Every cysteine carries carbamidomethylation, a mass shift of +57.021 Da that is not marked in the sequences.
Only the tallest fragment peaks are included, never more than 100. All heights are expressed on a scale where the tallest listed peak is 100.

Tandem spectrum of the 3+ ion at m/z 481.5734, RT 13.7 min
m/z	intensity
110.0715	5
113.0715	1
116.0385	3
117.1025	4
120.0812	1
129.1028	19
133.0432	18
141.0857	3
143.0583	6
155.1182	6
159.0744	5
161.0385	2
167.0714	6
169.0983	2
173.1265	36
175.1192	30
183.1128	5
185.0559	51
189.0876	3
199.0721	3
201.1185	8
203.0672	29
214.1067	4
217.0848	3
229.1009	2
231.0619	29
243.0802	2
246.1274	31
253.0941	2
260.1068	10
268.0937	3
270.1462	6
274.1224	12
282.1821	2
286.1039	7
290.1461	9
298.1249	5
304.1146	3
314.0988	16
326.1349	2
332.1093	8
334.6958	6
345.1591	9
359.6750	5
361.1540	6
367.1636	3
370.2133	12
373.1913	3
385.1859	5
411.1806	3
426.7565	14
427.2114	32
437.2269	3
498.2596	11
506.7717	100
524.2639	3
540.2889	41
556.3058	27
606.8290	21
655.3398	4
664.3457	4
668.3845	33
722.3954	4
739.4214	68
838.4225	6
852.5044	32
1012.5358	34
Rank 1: DDTVCLAKLHDR
Probability correct: 99%
PTMs: only the fixed ones
Chemical formula: C59H99N19O21S
Calculated monoisotopic mass: 1441.6984 Da
Error: +0.0 ppm
Share of listed intensity explained: 71%
Backbone bonds with an ion: 11 of 11
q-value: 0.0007
Protein: Serotransferrin (TF, P02787)
Location: 652-663
Protein's organism: Homo sapiens
Residues whose order the peaks leave open: none
Marked peaks: 506.7717 y8^2+ | 739.4214 y6 | 540.2889 y4 | 1012.5358 y8 | 668.3845 y5 | 852.5044 y7 | 246.1274 int(CL-CO) | 175.1192 y1 | 231.0619 b2 | 203.0672 a2 | 556.3058 y9^2+ | 606.8290 y10^2+ | 133.0432 immonium C(cam) | 314.0988 b3-H2O | 426.7565 y7^2+ | 370.2133 y6^2+ | 274.1224 int(CL) | 498.2596 y8-NH3^2+ | 260.1068 int(VC) | 290.1461 y2 | 345.1591 int(CLA) | 332.1093 b3 | 334.6958 y5^2+ | 361.1540 int(TVC) | 110.0715 immonium H | 664.3457 y11^2+ | 722.3954 y6-NH3 | 214.1067 y3^2+ | 655.3398 y11-H2O^2+ | 373.1913 int(VCL) | 304.1146 a3 | 253.0941 int(HD)

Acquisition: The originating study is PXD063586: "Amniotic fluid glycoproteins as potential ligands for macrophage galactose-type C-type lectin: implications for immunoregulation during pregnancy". The sample is from Homo sapiens. Sample conditions: material: amniotic fluid. The peptides result from digestion with trypsin. Data acquired on Orbitrap Exploris 480.